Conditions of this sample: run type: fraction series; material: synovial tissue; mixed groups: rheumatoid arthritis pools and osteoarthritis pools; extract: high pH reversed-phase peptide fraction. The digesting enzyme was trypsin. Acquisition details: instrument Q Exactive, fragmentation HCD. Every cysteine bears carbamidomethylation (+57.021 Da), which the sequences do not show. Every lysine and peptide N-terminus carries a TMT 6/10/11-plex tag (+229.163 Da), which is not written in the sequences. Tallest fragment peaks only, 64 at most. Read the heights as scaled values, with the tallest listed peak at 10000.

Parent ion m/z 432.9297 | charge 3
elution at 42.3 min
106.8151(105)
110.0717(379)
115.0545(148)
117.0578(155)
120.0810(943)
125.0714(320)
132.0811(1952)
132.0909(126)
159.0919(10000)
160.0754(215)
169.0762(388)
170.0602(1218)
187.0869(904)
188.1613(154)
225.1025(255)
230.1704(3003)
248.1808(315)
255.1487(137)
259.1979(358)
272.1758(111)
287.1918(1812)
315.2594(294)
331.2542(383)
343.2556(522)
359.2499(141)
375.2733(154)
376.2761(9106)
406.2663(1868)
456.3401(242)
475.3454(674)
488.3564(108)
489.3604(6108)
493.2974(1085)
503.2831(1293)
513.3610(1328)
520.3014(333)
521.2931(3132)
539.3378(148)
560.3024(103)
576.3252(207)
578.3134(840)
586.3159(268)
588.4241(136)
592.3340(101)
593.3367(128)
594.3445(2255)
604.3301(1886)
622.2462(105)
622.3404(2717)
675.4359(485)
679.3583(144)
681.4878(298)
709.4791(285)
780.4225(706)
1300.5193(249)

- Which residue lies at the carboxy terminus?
  Residue: lysine (K).

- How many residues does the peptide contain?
  A total of 7 residues.

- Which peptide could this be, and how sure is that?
  1. GFSTWLK [0.95]

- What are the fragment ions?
  159.0919: imm(W)
376.2761: y1
489.3604: y2
521.2931: b3
230.1704: tag ion
622.3404: b4
594.3445: a4
604.3301: b4-H2O
406.2663: a2
287.1918: b1
503.2831: b3-H2O
493.2974: a3
120.0810: imm(F)
675.4359: y3
259.1979: a1
359.2499: y1-NH3

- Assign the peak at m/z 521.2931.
  Peak m/z 521.2931 -> b3: the first 3 residues (GFS), charge 1+.

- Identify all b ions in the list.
  b1, b3 and b4.